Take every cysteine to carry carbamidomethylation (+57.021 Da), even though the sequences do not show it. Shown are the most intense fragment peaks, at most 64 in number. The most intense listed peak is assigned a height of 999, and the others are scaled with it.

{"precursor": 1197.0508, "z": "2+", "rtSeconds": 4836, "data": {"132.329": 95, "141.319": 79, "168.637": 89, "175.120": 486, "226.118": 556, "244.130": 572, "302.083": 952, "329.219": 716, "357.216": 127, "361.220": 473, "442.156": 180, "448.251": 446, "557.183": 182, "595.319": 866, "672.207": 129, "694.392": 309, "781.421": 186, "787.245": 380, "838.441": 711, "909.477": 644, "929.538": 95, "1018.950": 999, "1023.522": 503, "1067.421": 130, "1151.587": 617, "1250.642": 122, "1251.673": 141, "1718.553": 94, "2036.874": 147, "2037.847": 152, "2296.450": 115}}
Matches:
1. VSGLPDNDDDDVQNAGSVFSSVR 0.99
Mods: none | Chemical formula: C98H153N29O41 | Monoisotopic mass: 2392.0779 Da | Precursor mass error: +3.8 ppm | Precursor neutral mass: 2392.087 Da
Peak assignments: 175.120: y1; 361.220: y3; 448.251: y4; 595.319: y5; 694.392: y6; 781.421: y7; 838.441: y8; 909.477: y9; 1023.522: y10; 1151.587: y11; 1250.642: y12; 2036.874: y19; 1018.950: y19++; 244.130: b3; 357.216: b4; 226.118: b3-H2O; 329.219: a4; 442.156: int PDND; 557.183: int PDNDD; 672.207: int PDNDDD

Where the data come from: organism=Arabidopsis thaliana. Recorded for this sample: strain: Columbia-0; genotype: wild type. The protein sample was treated with trypsin for digestion. The fragmentation method was HCD, and the measurements were made on Q Exactive HF.